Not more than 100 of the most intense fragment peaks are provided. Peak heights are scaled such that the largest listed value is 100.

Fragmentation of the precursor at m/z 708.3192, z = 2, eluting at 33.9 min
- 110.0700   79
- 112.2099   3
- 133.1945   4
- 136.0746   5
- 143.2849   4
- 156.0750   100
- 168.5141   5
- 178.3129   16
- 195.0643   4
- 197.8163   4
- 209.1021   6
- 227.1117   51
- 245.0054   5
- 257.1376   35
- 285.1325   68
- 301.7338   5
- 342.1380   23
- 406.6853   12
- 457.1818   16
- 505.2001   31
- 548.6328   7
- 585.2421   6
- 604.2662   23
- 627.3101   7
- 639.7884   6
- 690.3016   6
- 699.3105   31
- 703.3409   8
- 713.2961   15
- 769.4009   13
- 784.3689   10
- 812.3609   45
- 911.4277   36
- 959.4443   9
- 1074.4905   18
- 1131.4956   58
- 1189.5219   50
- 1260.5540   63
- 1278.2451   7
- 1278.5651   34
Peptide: HFGDQQVVYDAH
How sure: near certain
PTMs: none
Molecular formula: C63H86N18O20
Bonds covered: 10 of 11
Cleavage: one end was not made by the enzyme
Interpreted peaks:
110.0700: immonium H
136.0746: immonium Y
156.0750: y1
209.1021: y2-H2O
227.1117: y2
257.1376: a2
285.1325: b2
342.1380: y3
406.6853: b7++
457.1818: b4
505.2001: y4
585.2421: b5
604.2662: y5
639.7884: y11++
699.3105: precursor-H2O++
703.3409: y6
713.2961: b6
784.3689: a7
812.3609: b7
911.4277: b8
959.4443: y8
1074.4905: b9
1131.4956: y10
1189.5219: b10
1260.5540: b11
1278.5651: y11

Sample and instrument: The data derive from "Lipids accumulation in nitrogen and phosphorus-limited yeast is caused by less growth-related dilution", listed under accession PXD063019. Species in the dataset: Yarrowia lipolytica and Rhodotorula toruloides. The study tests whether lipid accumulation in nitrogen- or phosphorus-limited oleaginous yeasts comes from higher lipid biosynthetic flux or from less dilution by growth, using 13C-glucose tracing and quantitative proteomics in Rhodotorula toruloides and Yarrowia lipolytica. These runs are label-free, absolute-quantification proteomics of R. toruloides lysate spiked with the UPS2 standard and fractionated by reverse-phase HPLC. Recorded for this sample: strain: IFO0880; material: cells; method: label-free data-dependent acquisition, Orbitrap Fusion Lumos. Digestion was done with trypsin. Fragmentation method: HCD.